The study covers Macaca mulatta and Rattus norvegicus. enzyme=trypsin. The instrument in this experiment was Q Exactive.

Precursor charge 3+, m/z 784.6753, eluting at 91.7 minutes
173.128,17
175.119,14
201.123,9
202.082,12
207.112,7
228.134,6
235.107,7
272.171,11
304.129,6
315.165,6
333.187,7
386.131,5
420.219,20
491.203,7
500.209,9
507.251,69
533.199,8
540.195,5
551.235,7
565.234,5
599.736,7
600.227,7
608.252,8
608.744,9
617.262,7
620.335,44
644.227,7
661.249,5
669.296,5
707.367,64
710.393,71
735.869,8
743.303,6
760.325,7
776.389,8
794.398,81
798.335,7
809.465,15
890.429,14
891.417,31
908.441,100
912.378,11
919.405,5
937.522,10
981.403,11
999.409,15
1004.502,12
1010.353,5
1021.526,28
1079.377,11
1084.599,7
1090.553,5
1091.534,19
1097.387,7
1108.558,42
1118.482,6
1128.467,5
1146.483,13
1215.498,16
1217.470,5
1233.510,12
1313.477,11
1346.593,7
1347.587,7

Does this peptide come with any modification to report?
Yes, this peptide carries phosphorylation on S3.

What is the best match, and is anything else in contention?
GVS[+79.9663]GDRDENSFSLNSSLSSSAR 0.99

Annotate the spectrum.
173.128 [internal SL-CO]; 175.119 [y1]; 201.123 [internal SL]; 202.082 [internal NS]; 207.112 [internal SF-CO]; 228.134 [internal LN]; 235.107 [internal SF]; 315.165 [internal SLN]; 333.187 [y3]; 420.219 [y4]; 500.209 [b10-H3PO4++]; 507.251 [y5]; 540.195 [b10-H2O++]; 617.262 [b12-H3PO4++]; 620.335 [y6]; 669.296 [b7-H3PO4]; 707.367 [y7]; 776.389 [y8-H2O]; 794.398 [y8]; 798.335 [b8-H3PO4]; 890.429 [y9-H2O]; 891.417 [y9-NH3]; 908.441 [y9]; 912.378 [b9-H3PO4]; 999.409 [b10-H3PO4]; 1004.502 [y10-NH3]; 1010.353 [b9]; 1021.526 [y10]; 1079.377 [b10-H2O]; 1090.553 [y11-H2O]; 1091.534 [y11-NH3]; 1097.387 [b10]; 1108.558 [y11]; 1146.483 [b11-H3PO4]; 1233.510 [b12-H3PO4]; 1313.477 [b12-H2O]; 1346.593 [b13-H3PO4]; 1347.587 [b13-H3PO4 isotope]

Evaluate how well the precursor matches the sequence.
m/z calculated: 784.6748. Resulting error: +0.6 ppm.

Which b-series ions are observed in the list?
b9 and b10.

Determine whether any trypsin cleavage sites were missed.
1, after R6.